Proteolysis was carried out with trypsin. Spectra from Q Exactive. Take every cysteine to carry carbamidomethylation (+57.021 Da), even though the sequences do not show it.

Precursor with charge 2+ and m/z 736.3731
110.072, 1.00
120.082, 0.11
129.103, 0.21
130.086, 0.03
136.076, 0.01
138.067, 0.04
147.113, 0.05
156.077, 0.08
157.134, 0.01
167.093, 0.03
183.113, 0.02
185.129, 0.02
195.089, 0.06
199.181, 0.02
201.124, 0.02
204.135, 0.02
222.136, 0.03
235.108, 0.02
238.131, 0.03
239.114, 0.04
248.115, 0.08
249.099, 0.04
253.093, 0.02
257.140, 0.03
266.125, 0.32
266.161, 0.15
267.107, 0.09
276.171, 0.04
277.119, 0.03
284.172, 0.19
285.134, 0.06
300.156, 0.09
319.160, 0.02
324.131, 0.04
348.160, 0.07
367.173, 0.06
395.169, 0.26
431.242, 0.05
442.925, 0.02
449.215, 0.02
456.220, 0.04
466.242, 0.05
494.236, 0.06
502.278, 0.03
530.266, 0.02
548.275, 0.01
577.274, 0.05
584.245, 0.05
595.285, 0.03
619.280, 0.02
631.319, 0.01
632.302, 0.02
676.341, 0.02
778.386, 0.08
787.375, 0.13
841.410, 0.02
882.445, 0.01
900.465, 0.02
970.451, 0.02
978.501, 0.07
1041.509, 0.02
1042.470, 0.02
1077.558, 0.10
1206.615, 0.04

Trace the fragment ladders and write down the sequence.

Precursor m/z 736.3731, charge 2+, neutral mass 1470.732 Da.

y ions, from the C-terminus, starting at water plus a proton (19.018):
y1 147.113: +128.095 = K
y2 284.172: +137.059 = H
y3 431.242: +147.070 = F
y4 502.278: +71.036 = A
y5 631.319: +129.041 = E
y6 778.386: +147.067 = F
y8 978.501: +200.115 = perhaps L/I + S, or T + V (order unknown)
y9 1077.558: +99.057 = V
y10 1206.615: +129.057 = E
Difference between MH+ and the last y ion: 265.12 = perhaps H + Q (order unknown)

For the b series, read from the N-terminus and start from a proton (1.007):
b 266.125: +265.118 = perhaps H + Q (order unknown)
b 395.169: +129.044 = E
b 494.236: +99.067 = V
b 595.285: +101.049 = T
b 841.410: +246.125 = perhaps F + V (order unknown)
b 970.451: +129.041 = E

Joining the ladders at b 595.285 and y 778.386: 99.08 = V

Result: {265.118}EVTVFEAFHK, incomplete where a mass is shown.

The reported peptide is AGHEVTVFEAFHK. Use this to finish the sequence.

The gap of 265.118 is AGH, calculated 265.117.
Peptide mass: 1470.726 Da (calculated).

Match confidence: very strong
Peak assignments: {"147.113": "y1", "284.172": "y2", "431.242": "y3", "502.278": "y4", "631.319": "y5", "778.386": "y6", "978.501": "y8", "1077.558": "y9", "1206.615": "y10", "266.125": "b3", "395.169": "b4", "494.236": "b5", "595.285": "b6", "841.410": "b8", "970.451": "b9", "1041.509": "b10", "129.103": "y1-H2O", "130.086": "y1-NH3", "266.161": "y2-H2O", "248.115": "b3-H2O", "577.274": "b6-H2O", "676.341": "b7-H2O", "238.131": "a3", "367.173": "a4", "466.242": "a5", "167.093": "int(GH-CO)", "183.113": "int(VT-H2O)", "195.089": "int(GH)", "201.124": "int(VT)", "239.114": "int(HE-CO)", "249.099": "int(HE-H2O)", "257.140": "int(FH-CO)", "267.107": "int(HE)", "277.119": "int(FE)", "285.134": "int(FH)", "324.131": "int(GHE)", "110.072": "immonium H", "120.082": "immonium F"}